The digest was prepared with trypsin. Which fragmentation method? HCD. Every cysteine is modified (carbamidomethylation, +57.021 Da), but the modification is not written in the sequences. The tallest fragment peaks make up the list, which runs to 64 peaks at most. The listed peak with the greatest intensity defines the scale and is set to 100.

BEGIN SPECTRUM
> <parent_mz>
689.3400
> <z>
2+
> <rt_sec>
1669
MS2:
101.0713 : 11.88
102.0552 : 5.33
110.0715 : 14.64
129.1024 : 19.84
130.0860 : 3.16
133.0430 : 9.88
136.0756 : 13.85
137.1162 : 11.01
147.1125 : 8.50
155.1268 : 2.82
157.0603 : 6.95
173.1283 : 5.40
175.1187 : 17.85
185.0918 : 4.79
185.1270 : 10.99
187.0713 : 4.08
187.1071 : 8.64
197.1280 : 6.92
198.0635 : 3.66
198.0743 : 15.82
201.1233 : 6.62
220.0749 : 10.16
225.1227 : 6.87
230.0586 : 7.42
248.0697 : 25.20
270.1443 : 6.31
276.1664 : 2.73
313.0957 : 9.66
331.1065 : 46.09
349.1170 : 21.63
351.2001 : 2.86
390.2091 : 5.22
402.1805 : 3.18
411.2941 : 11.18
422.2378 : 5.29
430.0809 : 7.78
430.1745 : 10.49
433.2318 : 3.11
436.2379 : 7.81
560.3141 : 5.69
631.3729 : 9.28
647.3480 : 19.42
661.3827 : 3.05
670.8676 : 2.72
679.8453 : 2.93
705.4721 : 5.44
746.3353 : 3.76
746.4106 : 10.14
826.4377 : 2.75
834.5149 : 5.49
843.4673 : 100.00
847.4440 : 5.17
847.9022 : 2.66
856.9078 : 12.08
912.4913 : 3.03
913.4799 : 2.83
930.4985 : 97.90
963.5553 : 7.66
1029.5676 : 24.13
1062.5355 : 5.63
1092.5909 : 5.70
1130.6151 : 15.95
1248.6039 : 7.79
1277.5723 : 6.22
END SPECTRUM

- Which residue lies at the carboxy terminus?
  R = arginine.

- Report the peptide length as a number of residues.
  Its length is 13 residues.

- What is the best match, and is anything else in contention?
  #1 CSTVSPVSGINTR: 0.99

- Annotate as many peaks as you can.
  133.0430 [a1], 173.1283 [internal-TV-CO], 175.1187 [y1], 185.0918 [internal-SP], 187.1071 [internal-VS], 197.1280 [internal-PV], 201.1233 [internal-TV], 220.0749 [a2], 230.0586 [b2-H2O], 248.0697 [b2], 276.1664 [y2], 331.1065 [b3-H2O], 349.1170 [b3], 390.2091 [y3], 422.2378 [y8++], 430.1745 [b4-H2O], 560.3141 [y5], 647.3480 [y6], 746.4106 [y7], 826.4377 [y8-NH3], 843.4673 [y8], 912.4913 [y9-H2O], 913.4799 [y9-NH3], 930.4985 [y9], 1029.5676 [y10], 1130.6151 [y11]

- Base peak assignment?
  The peak at m/z 843.4673 belongs to y8, i.e. the last 8 residues (PVSGINTR), charge 1+.

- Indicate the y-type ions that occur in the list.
  y1, y2, y3, y5, y6, y7, y8, y9, y10 and y11.